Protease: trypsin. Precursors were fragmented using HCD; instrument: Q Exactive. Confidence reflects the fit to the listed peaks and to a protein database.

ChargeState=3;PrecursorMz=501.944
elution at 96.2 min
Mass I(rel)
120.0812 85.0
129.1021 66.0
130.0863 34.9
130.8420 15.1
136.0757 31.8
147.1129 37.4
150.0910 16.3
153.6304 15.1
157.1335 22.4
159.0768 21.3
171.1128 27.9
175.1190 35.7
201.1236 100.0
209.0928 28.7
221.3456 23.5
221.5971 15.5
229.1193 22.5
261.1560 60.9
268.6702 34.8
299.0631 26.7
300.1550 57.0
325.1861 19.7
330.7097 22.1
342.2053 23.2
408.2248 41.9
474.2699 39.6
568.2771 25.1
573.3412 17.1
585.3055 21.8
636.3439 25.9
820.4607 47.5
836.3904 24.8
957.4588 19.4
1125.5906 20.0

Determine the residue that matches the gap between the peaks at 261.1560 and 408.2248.
Gap 147.0688: phenylalanine (F), residue mass 147.0684.

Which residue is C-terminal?
It is lysine (K).

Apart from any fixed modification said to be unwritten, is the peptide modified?
No.

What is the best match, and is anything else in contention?
IGTANQVALDLFNK
Confidence: very high, 99%

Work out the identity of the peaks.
{"120.0812": "imm(F)", "129.1021": "y1-H2O", "130.0863": "y1-NH3", "147.1129": "y1", "171.1128": "b2", "261.1560": "y2", "300.1550": "internal-ALD", "325.1861": "b4-H2O", "342.2053": "internal-LDL", "408.2248": "y3", "568.2771": "b6-NH3", "585.3055": "b6", "820.4607": "y7"}